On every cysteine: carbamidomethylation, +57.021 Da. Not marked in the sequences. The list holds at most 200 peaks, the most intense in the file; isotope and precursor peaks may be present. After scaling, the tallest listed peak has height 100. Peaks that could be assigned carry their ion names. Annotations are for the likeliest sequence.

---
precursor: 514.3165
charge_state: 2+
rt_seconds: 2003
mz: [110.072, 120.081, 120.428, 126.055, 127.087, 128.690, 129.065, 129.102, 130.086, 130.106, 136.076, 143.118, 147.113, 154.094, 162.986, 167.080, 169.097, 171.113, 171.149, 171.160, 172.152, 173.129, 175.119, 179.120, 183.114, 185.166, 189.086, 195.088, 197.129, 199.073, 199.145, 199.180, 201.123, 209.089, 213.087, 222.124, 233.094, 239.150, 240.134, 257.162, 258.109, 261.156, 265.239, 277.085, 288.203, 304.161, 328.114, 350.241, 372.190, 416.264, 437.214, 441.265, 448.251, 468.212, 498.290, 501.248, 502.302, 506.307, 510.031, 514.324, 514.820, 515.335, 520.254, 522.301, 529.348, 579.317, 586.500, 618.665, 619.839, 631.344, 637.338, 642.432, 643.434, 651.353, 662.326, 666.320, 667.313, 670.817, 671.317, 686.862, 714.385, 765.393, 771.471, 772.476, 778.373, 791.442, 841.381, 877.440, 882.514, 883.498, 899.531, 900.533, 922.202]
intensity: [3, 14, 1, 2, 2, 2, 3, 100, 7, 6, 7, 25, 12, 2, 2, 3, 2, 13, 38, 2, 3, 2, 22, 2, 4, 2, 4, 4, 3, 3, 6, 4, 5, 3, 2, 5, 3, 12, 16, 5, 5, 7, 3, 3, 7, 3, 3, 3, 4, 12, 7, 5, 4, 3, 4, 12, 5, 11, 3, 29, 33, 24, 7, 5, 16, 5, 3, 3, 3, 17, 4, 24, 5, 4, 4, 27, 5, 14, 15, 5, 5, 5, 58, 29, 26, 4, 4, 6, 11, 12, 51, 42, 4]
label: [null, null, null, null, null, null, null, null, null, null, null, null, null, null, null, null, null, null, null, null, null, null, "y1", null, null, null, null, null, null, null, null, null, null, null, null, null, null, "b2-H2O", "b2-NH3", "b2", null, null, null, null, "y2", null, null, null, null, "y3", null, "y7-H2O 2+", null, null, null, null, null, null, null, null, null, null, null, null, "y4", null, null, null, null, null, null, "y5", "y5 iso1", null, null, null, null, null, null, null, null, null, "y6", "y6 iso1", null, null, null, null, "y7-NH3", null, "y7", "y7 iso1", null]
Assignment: KQELLQLR
Confidence in the match: 0.99
Theoretical neutral mass: 1026.6186 Da; Error: -0.1 ppm; Share of listed intensity explained: 33%; Source protein: Cingulin (CGN, Q9P2M7); Residues: 586-593; Species: Homo sapiens; Residues whose order the peaks leave open: none

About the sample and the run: The sample was sourced from Homo sapiens. Precursors were fragmented using HCD.